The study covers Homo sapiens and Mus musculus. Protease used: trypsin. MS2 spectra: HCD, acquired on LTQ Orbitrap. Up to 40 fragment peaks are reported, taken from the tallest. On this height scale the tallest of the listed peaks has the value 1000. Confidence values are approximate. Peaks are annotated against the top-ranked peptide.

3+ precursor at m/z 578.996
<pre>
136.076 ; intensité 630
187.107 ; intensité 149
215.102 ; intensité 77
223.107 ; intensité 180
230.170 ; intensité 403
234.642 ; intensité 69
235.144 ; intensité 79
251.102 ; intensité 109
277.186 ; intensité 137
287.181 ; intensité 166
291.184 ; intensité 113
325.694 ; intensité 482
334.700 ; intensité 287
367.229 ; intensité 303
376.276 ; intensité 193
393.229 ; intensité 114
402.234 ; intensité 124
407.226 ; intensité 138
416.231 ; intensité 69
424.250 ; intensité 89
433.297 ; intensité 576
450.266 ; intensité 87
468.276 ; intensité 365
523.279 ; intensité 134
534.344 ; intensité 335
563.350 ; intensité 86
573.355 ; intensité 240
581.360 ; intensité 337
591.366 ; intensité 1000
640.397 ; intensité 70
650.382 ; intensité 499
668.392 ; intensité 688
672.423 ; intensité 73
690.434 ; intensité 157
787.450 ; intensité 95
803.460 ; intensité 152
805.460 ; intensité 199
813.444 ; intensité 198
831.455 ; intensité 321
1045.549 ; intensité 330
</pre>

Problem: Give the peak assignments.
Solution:
376.276,y1 +K(+229.16)
433.297,y2 +G
534.344,y3 +T
591.366,y4 +G
690.434,y5 +V
805.460,y6 +D
367.229,b1 +(+229.16)-H
468.276,b2 +T
234.642,b2^2+
581.360,b3 +L
291.184,b3^2+
668.392,b4 +S
334.700,b4^2+
831.455,b5 +Y
416.231,b5^2+
1045.549,b7 +VD
523.279,b7^2+
573.355,y4-18
287.181,y4-18^2+
672.423,y5-18
787.450,y6-18
450.266,b2-18
563.350,b3-18
650.382,b4-18
325.694,b4-18^2+
813.444,b5-18
407.226,b5-18^2+
640.397,a4
803.460,a5
187.107,int(VD-28)
215.102,int(VD)
223.107,int(SY-28)
251.102,int(SY)
136.076,Y immonium
230.170,whole tag

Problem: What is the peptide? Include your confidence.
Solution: (+229.16)-HTLSYVDVGTGK(+229.16) (99%)